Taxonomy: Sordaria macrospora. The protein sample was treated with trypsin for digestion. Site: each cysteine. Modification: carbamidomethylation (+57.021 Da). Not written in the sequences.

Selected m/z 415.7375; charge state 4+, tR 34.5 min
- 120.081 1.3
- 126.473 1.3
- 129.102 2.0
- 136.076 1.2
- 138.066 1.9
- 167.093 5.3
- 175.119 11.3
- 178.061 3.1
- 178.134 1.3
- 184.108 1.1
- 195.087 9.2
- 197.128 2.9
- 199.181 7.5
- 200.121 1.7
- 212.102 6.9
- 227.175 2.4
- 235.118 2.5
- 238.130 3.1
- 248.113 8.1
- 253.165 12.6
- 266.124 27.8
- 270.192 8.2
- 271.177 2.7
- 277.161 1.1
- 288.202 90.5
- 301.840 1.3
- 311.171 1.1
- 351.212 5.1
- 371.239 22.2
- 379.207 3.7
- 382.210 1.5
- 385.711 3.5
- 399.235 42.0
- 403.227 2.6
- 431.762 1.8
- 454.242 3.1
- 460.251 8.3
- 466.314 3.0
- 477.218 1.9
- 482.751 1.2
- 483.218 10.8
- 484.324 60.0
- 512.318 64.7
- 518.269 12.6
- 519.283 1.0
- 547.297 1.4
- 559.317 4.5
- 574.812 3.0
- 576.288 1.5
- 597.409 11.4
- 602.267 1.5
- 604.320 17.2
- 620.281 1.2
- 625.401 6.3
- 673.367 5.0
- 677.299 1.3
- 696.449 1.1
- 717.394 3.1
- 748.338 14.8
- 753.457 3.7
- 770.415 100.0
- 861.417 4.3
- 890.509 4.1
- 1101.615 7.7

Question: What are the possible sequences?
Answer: LREILAGHPNVGDIR
Chance of being right: 0.99

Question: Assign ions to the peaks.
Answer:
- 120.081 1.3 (unknown)
- 126.473 1.3 (unknown)
- 129.102 2.0 (unknown)
- 136.076 1.2 (unknown)
- 138.066 1.9 (unknown)
- 167.093 5.3 (int GH-28)
- 175.119 11.3 (y1)
- 178.061 3.1 (unknown)
- 178.134 1.3 (unknown)
- 184.108 1.1 (int PN-28)
- 195.087 9.2 (int GH)
- 197.128 2.9 (unknown)
- 199.181 7.5 (int IL-28)
- 200.121 1.7 (b3^2)
- 212.102 6.9 (int PN)
- 227.175 2.4 (int IL)
- 235.118 2.5 (int HP)
- 238.130 3.1 (unknown)
- 248.113 8.1 (unknown)
- 253.165 12.6 (b2-17)
- 266.124 27.8 (int AGH)
- 270.192 8.2 (b2)
- 271.177 2.7 (y2-17)
- 277.161 1.1 (unknown)
- 288.202 90.5 (y2)
- 301.840 1.3 (unknown)
- 311.171 1.1 (int PNV)
- 351.212 5.1 (unknown)
- 371.239 22.2 (a3)
- 379.207 3.7 (int LAGH)
- 382.210 1.5 (b3-17)
- 385.711 3.5 (y7^2)
- 399.235 42.0 (b3)
- 403.227 2.6 (y3)
- 431.762 1.8 (unknown)
- 454.242 3.1 (y8^2)
- 460.251 8.3 (y4)
- 466.314 3.0 (unknown)
- 477.218 1.9 (unknown)
- 482.751 1.2 (y9^2)
- 483.218 10.8 (int PNVGD)
- 484.324 60.0 (a4)
- 512.318 64.7 (b4)
- 518.269 12.6 (y10^2)
- 519.283 1.0 (unknown)
- 547.297 1.4 (unknown)
- 559.317 4.5 (y5)
- 574.812 3.0 (y11^2)
- 576.288 1.5 (unknown)
- 597.409 11.4 (a5)
- 602.267 1.5 (unknown)
- 604.320 17.2 (unknown)
- 620.281 1.2 (unknown)
- 625.401 6.3 (b5)
- 673.367 5.0 (y6)
- 677.299 1.3 (unknown)
- 696.449 1.1 (unknown)
- 717.394 3.1 (unknown)
- 748.338 14.8 (unknown)
- 753.457 3.7 (b7)
- 770.415 100.0 (y7)
- 861.417 4.3 (unknown)
- 890.509 4.1 (unknown)
- 1101.615 7.7 (b10)

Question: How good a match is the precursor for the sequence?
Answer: Computed m/z 415.7377, giving -0.4 ppm error.